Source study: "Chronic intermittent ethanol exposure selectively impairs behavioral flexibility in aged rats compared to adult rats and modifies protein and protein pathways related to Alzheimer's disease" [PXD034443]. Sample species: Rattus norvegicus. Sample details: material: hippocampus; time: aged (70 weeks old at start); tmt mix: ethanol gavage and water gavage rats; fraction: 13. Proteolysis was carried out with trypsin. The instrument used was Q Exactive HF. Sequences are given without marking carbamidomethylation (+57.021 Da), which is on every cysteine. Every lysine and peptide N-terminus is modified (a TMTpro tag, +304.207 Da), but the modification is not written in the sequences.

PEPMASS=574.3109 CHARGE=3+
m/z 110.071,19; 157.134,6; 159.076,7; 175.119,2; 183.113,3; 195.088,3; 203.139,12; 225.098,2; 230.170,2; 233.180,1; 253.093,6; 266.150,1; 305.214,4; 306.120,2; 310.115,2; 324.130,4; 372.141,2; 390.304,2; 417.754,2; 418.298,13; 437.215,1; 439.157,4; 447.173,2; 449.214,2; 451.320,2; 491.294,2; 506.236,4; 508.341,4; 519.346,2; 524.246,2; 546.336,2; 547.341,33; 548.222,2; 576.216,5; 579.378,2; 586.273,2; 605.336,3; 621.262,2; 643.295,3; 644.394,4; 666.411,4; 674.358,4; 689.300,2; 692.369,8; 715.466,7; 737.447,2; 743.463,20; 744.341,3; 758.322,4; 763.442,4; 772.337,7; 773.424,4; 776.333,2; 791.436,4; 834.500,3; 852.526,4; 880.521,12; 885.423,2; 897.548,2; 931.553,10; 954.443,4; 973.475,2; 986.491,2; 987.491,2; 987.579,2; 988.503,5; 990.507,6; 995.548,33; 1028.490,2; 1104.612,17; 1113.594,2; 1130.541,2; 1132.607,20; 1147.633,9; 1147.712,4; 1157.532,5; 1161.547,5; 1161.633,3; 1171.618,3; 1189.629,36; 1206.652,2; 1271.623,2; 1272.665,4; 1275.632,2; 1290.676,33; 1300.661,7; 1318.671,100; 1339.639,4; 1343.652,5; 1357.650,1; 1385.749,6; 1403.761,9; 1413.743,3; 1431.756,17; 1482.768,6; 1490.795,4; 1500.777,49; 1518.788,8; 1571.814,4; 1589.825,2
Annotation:
1318.671 → b9
1500.777 → b11-H2O
1189.629 → b8
547.341 → b2
1290.676 → a9
995.548 → b6
1132.607 → b7
743.463 → b4
110.071 → imm H
1431.756 → b10
1104.612 → a7
418.298 → b1
203.139 → y2
880.521 → b5
1403.761 → a10
1518.788 → b11
159.076 → int. SA
1300.661 → b9-H2O
715.466 → a4
253.093 → int. HN(deam)
324.130 → int. HGE
644.394 → b3
439.157 → int. N(deam)HGE
305.214 → whole tag
1571.814 → b12-H2O
852.526 → a5
1490.795 → a11
1171.618 → b8-H2O
643.295 → int. PVHN(deam)HG
1413.743 → b10-H2O
1161.633 → a8
195.088 → int. HG
519.346 → a2
390.304 → a1
586.273 → int. PVHN(deam)H
449.214 → int. PVHN(deam)
225.098 → int. HN(deam)-CO
1589.825 → b12
310.115 → int. N(deam)HG
306.120 → int. HGE-H2O
447.173 → int. HN(deam)HG
437.215 → int. HGEL
Sequences that fit:
#1 LEPVHN(deam)HGELSAI [99%]
Modifications: deamidation on N6; Theoretical neutral mass: 1719.9116 Da; Bonds covered: 12 of 12; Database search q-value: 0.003; Taxon: Rattus norvegicus; Neutral mass: 1719.911 Da; Residues the ladder does not order: none